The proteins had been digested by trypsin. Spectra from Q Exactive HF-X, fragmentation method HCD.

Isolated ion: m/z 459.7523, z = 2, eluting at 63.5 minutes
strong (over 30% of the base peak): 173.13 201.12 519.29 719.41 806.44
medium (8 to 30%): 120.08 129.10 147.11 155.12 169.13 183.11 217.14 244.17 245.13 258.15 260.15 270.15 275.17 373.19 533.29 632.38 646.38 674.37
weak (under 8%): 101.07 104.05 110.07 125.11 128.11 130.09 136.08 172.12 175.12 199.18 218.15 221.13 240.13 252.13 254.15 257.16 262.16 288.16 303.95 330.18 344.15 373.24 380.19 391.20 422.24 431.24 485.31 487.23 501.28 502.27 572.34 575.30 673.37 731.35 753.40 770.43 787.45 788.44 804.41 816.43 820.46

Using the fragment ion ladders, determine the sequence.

The neutral mass is 917.490 Da for the 2+ precursor at m/z 459.7523.

Take water plus a proton (19.018) as the start and read the y series from the C-terminus:
y1 147.11: +128.09 = K
y2 218.15: +71.04 = A
y? 575.30: +357.15 = a gap (residues unknown)
y? 674.37: +99.07 = V
y? 787.45: +113.08 = L/I
Taking the last y ion from MH+ leaves 131.05 = M

These singly charged ions give only part of the sequence: MLV[357.15 Da]AK. I and L are not distinguished.

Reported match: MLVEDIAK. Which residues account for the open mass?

- EDI: calculated 357.154, observed 357.15
Whole peptide: calculated 917.489 Da, measured 917.490.

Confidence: near certain
Peaks accounted for:
mz,ion
104.05,Imm-M
129.10,y1-H2O
130.09,y1-NH3
147.11,y1
201.12,y2-NH3
217.14,a2
218.15,y2
245.13,b2
288.16,y5 2+
575.30,y5
674.37,y6
770.43,y7-NH3
787.45,y7
Probable co-eluting peptide: LSSLPFQK (2+, m/z 460.27): y2 275.17, y3 422.24, y4 519.29, y5 632.38, y6 719.41, y7 806.44